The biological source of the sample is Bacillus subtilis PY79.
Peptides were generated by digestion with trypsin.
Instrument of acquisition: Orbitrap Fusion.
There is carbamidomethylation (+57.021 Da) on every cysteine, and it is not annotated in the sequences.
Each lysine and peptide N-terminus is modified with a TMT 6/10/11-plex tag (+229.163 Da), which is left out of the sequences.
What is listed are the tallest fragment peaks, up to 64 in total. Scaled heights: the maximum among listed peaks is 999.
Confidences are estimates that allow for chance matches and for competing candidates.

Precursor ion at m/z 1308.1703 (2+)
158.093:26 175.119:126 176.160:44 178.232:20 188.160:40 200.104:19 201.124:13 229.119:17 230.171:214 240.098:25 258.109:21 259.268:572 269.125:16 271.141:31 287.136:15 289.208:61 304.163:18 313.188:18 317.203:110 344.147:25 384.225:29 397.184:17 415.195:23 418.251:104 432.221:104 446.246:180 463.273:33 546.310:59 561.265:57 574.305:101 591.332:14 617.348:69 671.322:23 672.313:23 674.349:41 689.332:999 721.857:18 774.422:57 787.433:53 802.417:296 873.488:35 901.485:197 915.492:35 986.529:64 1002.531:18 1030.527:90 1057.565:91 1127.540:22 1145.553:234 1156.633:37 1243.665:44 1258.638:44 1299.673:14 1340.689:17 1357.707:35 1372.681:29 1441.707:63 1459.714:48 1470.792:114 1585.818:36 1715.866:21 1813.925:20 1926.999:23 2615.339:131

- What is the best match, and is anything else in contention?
  SEQDIVEDLNSVAAQLIEQER
Reliability: 99%

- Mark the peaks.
  175.119 (y1), 304.163 (y2), 432.221 (y3), 561.265 (y4), 674.349 (y5), 787.433 (y6), 915.492 (y7), 986.529 (y8), 1057.565 (y9), 1156.633 (y10), 1243.665 (y11), 1357.707 (y12), 1470.792 (y13), 1585.818 (y14), 1813.925 (y16), 317.203 (b1), 446.246 (b2), 574.305 (b3), 689.332 (b4), 802.417 (b5), 901.485 (b6), 1030.527 (b7), 1145.553 (b8), 1258.638 (b9), 1372.681 (b10), 1459.714 (b11), 158.093 (y1-NH3), 287.136 (y2-NH3), 415.195 (y3-NH3), 1340.689 (y12-NH3), 671.322 (b4-H2O), 1127.540 (b8-H2O), 1441.707 (b11-H2O), 289.208 (a1), 418.251 (a2), 546.310 (a3), 774.422 (a5), 873.488 (a6), 1002.531 (a7), 2615.339 (precursor), 200.104 (internal-AQ), 201.124 (internal-DI-CO), 229.119 (internal-DI), 240.098 (internal-EQ-H2O), 258.109 (internal-EQ), 271.141 (internal-AAQ), 313.188 (internal-AQL), 344.147 (internal-VED), 384.225 (internal-AAQL), 230.171 (tag ion)

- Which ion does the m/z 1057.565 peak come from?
  At m/z 1057.565 the ion is y9, which denotes the last 9 residues (AAQLIEQER), charge 1+.